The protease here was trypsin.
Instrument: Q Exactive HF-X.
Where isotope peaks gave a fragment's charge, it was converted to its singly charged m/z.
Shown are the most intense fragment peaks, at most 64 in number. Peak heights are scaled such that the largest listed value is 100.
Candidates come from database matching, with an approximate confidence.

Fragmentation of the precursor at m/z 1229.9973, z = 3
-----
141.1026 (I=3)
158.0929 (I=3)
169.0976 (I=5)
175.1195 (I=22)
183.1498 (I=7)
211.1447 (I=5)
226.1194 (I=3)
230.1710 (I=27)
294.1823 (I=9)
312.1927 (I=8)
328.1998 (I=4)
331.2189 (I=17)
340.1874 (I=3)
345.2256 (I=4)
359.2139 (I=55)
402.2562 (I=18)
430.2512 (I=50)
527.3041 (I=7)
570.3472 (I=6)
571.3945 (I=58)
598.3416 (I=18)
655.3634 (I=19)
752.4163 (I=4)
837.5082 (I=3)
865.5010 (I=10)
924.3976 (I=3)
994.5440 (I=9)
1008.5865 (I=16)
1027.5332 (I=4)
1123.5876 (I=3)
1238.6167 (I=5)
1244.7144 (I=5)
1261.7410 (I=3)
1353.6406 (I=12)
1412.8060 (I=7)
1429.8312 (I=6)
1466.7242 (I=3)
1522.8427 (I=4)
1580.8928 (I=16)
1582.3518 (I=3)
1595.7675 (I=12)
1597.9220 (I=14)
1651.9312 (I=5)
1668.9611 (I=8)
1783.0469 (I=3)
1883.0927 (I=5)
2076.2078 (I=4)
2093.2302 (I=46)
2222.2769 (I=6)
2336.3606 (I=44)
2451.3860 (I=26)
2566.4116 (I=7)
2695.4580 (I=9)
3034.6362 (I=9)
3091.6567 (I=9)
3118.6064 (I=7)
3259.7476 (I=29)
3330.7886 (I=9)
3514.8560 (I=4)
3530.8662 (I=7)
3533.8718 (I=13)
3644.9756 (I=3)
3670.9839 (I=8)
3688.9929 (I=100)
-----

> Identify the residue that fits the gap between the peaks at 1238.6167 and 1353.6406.
The residue mass of aspartate (D) is 115.0269, which matches the gap of 115.0239.

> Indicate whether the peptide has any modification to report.
Yes. On the peptide: a TMT 6/10/11-plex tag on the N-terminus.

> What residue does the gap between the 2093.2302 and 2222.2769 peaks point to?
It works out to 129.0467, which fits glutamate (E) (residue mass 129.0426).

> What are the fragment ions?
175.1195 y1, 345.2256 y3, 571.3945 y5, 1008.5865 y9, 1261.7410 y11, 1429.8312 y13, 1597.9220 y15, 1668.9611 y16, 1883.0927 y18, 2093.2302 y20, 2222.2769 y21, 359.2139 b1, 430.2512 b2, 527.3041 b3, 598.3416 b4, 655.3634 b5, 752.4163 b6, 865.5010 b7, 994.5440 b8, 1123.5876 b9, 1238.6167 b10, 1353.6406 b11, 1466.7242 b12, 1595.7675 b13, 158.0929 y1-NH3, 328.1998 y3-NH3, 1244.7144 y11-NH3, 1412.8060 y13-NH3, 1580.8928 y15-NH3, 1651.9312 y16-NH3, 2076.2078 y20-NH3, 331.2189 a1, 402.2562 a2, 570.3472 a4, 837.5082 a7, 141.1026 internal AP-CO, 169.0976 internal AP, 183.1498 internal PL-CO, 211.1447 internal PL, 226.1194 internal PQ, 294.1823 internal PLT-H2O, 312.1927 internal PLT, 340.1874 internal PLE, 230.1710 tag ion

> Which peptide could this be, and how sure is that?
[TMT6plex]-EAPAGPLEEDDLEPLTLAPAPAPRPPQDLIGLR
Conf.: 0.99

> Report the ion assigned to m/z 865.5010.
That's b7 at m/z 865.5010, in other words the first 7 residues (EAPAGPL), charge 1+.

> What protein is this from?
Symplekin (SYMPK, Q92797), residues 1110 to 1142.